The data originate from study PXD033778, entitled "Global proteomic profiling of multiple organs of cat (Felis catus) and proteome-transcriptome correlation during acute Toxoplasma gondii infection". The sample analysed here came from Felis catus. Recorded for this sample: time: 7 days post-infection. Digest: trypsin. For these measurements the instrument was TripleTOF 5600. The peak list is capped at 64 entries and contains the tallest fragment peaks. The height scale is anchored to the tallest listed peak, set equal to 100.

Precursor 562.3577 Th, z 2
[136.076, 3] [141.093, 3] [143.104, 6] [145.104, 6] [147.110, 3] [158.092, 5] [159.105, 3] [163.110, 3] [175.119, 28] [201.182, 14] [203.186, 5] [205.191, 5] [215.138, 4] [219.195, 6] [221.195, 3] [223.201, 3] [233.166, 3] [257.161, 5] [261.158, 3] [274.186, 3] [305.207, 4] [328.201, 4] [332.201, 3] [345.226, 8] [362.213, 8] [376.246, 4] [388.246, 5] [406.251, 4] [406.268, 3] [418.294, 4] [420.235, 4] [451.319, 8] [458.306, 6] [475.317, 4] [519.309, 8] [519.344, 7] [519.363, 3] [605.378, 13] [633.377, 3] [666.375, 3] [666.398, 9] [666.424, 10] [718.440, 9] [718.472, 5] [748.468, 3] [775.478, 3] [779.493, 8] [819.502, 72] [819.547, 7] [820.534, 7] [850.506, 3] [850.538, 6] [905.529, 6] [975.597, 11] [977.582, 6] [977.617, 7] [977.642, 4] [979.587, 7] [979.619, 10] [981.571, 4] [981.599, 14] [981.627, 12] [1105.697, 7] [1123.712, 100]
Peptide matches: {"(itraq8)-TLFLAVR": "99%"}
PTMs: an iTRAQ 8-plex tag on the N-terminus; Chemical formula: C46[13C]7H90N13[15N]O12; Cleavages seen: 6 of 6; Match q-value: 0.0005; Source protein: Activator of Hsp90 ATPase AHSA1-like N-terminal domain-containing protein (AHSA1, A0ABI7ZSU1); Location: 42-48; Neutral mass: 1122.701 Da; Residues the ladder does not order: none
What each peak is: 158.092 = y1-NH3, 175.119 = y1, 257.161 = y2-NH3, 274.186 = y2, 328.201 = y3-NH3, 345.226 = y3, 406.268 = b1, 458.306 = y4, 519.344 = b2, 605.378 = y5, 666.424 = b3, 718.472 = y6, 779.493 = b4, 850.538 = b5, 1123.712 = parent